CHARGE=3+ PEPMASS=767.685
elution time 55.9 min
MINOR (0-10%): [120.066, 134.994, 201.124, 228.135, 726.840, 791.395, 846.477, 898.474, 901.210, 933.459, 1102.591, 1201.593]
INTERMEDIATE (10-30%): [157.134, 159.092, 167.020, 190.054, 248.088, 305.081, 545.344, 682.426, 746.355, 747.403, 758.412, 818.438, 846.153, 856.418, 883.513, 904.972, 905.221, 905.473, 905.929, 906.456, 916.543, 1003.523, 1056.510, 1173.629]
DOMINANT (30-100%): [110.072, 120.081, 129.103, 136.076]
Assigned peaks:
| m/z | ion |
|---|---|
| 110.072 | imm(H) |
| 190.054 | b1 |
| 159.092 | imm(W) |
| 747.403 | y7 |
| 905.929 | y17^2+ |
| 818.438 | y8 |
| 856.418 | y16^2+ |
| 545.344 | y5 |
| 746.355 | p-64^3+ |
| 1056.510 | y19^2+ |
| 305.081 | b2 |
| 726.840 | y14^2+ |
| 1201.593 | y12 |
| 933.459 | y9 |
Rank 1: (+42.01)-M(+15.99)DWVMKHNGPNDASDGTVRL (confidence 99%)
Calculated monoisotopic mass: 2300.0314 Da
Source protein: Heterogeneous nuclear ribonucleoprotein H3 (HNRNPH3, P31942)
Precursor neutral mass: 2300.033 Da

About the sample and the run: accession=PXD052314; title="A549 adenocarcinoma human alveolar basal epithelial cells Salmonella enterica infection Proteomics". The study covers Escherichia coli and Homo sapiens. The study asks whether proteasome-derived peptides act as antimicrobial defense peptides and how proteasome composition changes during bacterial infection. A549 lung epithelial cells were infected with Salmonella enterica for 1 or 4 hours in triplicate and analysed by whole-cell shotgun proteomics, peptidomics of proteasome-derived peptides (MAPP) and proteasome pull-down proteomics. Experimental condition: strain: A549; material: cells. Protease: none. The fragmentation method was HCD, and the measurements were made on Orbitrap Exploris 480.